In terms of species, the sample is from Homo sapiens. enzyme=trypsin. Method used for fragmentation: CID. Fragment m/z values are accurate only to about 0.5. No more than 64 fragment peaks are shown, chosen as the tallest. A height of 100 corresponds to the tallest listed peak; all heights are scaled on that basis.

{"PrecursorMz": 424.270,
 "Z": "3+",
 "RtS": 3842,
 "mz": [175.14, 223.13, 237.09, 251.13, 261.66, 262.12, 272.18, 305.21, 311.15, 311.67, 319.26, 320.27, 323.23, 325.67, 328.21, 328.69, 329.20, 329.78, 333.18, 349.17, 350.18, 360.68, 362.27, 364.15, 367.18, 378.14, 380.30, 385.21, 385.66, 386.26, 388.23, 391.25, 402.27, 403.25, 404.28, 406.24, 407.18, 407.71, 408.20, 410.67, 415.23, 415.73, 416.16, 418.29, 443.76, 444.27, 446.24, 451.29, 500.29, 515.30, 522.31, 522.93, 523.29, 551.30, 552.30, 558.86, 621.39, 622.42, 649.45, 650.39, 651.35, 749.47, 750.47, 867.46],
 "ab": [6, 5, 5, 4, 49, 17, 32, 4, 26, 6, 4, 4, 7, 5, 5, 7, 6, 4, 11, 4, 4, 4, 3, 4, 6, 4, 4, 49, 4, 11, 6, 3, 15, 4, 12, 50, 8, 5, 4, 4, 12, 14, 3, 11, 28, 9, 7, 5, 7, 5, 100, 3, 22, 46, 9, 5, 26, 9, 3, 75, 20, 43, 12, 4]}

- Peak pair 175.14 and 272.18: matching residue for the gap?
  Gap 97.04: proline (P), residue mass 97.05.

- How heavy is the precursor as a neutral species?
  1269.788 Da, found by subtracting 1.00728 from the m/z and multiplying the difference by 3.

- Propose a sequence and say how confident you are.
  - [+304.2071]-VFVVHIPR (near certain)

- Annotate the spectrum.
  * 175.14 = y1
* 261.66 = y4++
* 272.18 = y2
* 311.15 = y5++
* 360.68 = y6++
* 385.21 = y3
* 404.28 = b1
* 418.29 = prec-H2O+++
* 443.76 = b5++
* 500.29 = b6++
* 522.31 = y4
* 551.30 = b2
* 552.30 = b2 isotope
* 621.39 = y5
* 650.39 = b3
* 651.35 = b3 isotope
* 749.47 = b4
* 750.47 = b4 isotope
* 867.46 = y7

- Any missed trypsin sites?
  It has none.